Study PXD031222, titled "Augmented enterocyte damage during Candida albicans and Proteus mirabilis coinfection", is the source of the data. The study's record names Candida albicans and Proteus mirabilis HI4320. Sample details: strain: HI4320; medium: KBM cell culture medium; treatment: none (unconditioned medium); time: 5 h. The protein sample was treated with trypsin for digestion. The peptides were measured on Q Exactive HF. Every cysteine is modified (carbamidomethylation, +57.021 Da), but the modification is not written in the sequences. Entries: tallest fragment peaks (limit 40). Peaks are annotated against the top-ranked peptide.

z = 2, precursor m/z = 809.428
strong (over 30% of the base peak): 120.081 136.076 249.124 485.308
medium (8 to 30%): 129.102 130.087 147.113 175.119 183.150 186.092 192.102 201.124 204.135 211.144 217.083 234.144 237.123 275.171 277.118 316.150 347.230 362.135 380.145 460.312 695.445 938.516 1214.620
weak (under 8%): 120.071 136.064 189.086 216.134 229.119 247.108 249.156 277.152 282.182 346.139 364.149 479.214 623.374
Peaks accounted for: y5 485.31 | imm. Y 136.08 | y3 275.17 | y1-H2O 129.10 | y1 147.11 | b3 380.15 | y1-NH3 130.09 | y2 204.14 | y7 695.45 | b3-H2O 362.14 | a2 237.12 | int. PIA 282.18 | b2-H2O 247.11
Candidates, best first:
1. YTDLNTQSPLPIAGK	0.90
Molecular formula: C72H116N18O24
Share of listed intensity explained: 37%
Backbone bonds with an ion: 6 of 14
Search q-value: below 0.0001
Protein match: Molybdopterin molybdenumtransferase (moeA, B4ESX7)
Residues: 67-81
Species: Proteus mirabilis
Observed mass: 1616.841 Da
Residues the ladder does not order: Y1-D3, L4-S8, P9-L10, P11-I12